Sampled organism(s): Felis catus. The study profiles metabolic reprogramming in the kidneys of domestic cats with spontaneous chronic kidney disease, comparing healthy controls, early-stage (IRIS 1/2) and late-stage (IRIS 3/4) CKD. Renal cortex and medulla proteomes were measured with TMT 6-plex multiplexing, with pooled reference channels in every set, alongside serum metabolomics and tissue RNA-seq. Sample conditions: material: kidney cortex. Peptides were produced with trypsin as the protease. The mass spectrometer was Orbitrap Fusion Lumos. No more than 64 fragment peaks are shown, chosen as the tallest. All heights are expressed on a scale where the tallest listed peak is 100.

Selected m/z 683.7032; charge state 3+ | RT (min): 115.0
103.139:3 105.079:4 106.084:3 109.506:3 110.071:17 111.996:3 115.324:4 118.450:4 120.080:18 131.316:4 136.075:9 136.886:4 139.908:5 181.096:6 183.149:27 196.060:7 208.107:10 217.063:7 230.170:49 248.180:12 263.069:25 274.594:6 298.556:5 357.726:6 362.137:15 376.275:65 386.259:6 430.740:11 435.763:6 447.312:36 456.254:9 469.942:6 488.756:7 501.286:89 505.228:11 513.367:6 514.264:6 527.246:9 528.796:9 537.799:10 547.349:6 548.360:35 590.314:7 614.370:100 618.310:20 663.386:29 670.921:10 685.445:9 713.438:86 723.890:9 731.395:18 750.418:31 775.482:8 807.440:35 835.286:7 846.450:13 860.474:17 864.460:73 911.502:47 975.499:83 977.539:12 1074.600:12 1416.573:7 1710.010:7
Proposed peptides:
1. [TMT6plex]-GVDIVM[Oxidation]DPLGGSDTAK[TMT6plex]: 99%
Molecular formula: C82[13C]8H151N19[15N]2O30S; Calculated monoisotopic mass: 2048.0866 Da; Mass error: +0.6 ppm; Matched intensity: 73%; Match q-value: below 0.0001; Neutral mass: 2048.088 Da
Peak labels:
376.275: y1+
447.312: y2+
548.360: y3+
663.386: y4+
750.418: y5+
807.440: y6+
864.460: y7+
977.539: y8+
1074.600: y9+
537.799: y9++
386.259: b2+
501.286: b3+
614.370: b4+
713.438: b5+
860.474: b6+
975.499: b7+
846.450: y7-H2O+
528.796: y9-H2O++
911.502: b7-CH4SO+
685.445: a5+
263.069: internal-M[Oxidation]D
362.137: internal-VM[Oxidation]D
527.246: internal-PLGGSD
230.170: cleaved tag